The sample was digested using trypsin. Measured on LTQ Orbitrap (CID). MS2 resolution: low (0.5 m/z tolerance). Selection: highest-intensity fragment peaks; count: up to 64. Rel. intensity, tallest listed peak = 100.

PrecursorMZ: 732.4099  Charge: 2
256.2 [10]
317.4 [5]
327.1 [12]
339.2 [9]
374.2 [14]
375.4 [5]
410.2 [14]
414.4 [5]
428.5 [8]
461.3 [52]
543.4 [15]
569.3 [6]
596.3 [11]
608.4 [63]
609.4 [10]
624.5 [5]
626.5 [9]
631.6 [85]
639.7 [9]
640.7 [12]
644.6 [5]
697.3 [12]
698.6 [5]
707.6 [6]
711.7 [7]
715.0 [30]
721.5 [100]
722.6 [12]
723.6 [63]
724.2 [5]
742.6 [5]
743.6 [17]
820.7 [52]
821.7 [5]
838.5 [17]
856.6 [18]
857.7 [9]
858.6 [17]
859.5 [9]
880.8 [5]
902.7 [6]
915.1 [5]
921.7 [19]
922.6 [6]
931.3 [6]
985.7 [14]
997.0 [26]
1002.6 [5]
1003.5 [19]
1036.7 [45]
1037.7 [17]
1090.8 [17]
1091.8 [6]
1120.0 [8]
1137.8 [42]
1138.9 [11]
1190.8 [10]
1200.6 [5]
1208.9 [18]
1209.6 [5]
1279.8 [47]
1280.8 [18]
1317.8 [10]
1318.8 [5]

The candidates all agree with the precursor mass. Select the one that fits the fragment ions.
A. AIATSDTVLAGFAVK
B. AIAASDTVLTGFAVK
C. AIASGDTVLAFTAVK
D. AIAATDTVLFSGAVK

D: AIAATDTVLFSGAVK. Matched b and y ions stand at 7 for A, 11 for B, 9 for C and 24 for D.

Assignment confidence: 99%
Peak annotations: b3+ = 256.2, y3+ = 317.4, y4+ = 374.2, b5+ = 428.5, y5+ = 461.3, b6+ = 543.4, y6+ = 608.4, y6+ isotope = 609.4, b7-H2O+ = 626.5, y13-H2O++ = 631.6, y13++ = 640.7, b7+ = 644.6, y14++ = 697.3, y7+ = 721.5, y7+ isotope = 722.6, precursor-H2O++ = 723.6, b8+ = 743.6, y8+ = 820.7, y8+ isotope = 821.7, b9+ = 856.6, b9+ isotope = 857.7, y9+ = 921.7, y9+ isotope = 922.6, b10-H2O+ = 985.7, b10+ = 1003.5, y10+ = 1036.7, y10+ isotope = 1037.7, b11+ = 1090.8, b11+ isotope = 1091.8, y11+ = 1137.8, y11+ isotope = 1138.9, y12-H2O+ or a13+ = 1190.8, b13-H2O+ = 1200.6, y12+ = 1208.9, y13+ = 1279.8, y13+ isotope = 1280.8, b14+ = 1317.8, b14+ isotope = 1318.8